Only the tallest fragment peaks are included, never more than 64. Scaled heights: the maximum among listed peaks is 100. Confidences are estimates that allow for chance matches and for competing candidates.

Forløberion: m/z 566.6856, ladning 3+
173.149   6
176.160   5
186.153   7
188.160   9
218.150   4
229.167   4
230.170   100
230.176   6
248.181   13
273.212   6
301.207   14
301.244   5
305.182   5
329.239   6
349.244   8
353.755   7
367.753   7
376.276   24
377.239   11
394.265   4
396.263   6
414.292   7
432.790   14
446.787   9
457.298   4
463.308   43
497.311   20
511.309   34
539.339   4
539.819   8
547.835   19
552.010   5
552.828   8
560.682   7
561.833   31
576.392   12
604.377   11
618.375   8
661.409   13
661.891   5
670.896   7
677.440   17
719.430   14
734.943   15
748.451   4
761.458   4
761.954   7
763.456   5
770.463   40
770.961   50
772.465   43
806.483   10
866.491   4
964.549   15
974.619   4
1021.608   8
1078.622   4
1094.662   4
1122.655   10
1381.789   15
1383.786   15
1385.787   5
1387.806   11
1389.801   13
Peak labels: 230.170 (intact tag) | 349.244 (a1) | 367.753 (b2²⁺) | 376.276 (y1) | 377.239 (b1) | 396.263 (b3²⁺) | 446.787 (b4²⁺) | 463.308 (y2) | 511.309 (b5²⁺) | 552.828 (b6-H2O²⁺) | 560.682 (precursor-H2O³⁺) | 561.833 (b6²⁺) | 576.392 (y3) | 618.375 (b7²⁺) | 661.409 (y8²⁺) | 661.891 (b8²⁺) | 677.440 (y4) | 806.483 (y5) | 964.549 (y7) | 1021.608 (b5) | 1094.662 (a6) | 1122.655 (b6)
Candidate peptides:
  [+229.1629]-FK[+229.1629]GTETISK[+229.1629]	near certain
Mods: a TMT 6/10/11-plex tag on the N-terminus, a TMT 6/10/11-plex tag on K2 and a TMT 6/10/11-plex tag on K9; Chemical formula: C69[13C]12H135N14[15N]3O21; Theoretical neutral mass: 1697.0332 Da; Matched intensity: 46%; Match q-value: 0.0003; Protein: peptidylprolyl isomerase (Fkbp3, A0A8I6AGJ8); Observed mass: 1697.035 Da

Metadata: Taxon: Rattus norvegicus. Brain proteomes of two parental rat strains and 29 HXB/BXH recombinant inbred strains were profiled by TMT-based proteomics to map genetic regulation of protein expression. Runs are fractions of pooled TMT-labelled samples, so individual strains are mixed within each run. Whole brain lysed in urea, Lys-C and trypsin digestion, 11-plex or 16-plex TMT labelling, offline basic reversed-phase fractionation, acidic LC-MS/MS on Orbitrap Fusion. Protein cleavage by trypsin. Instrument: Orbitrap Fusion; fragmentation: HCD.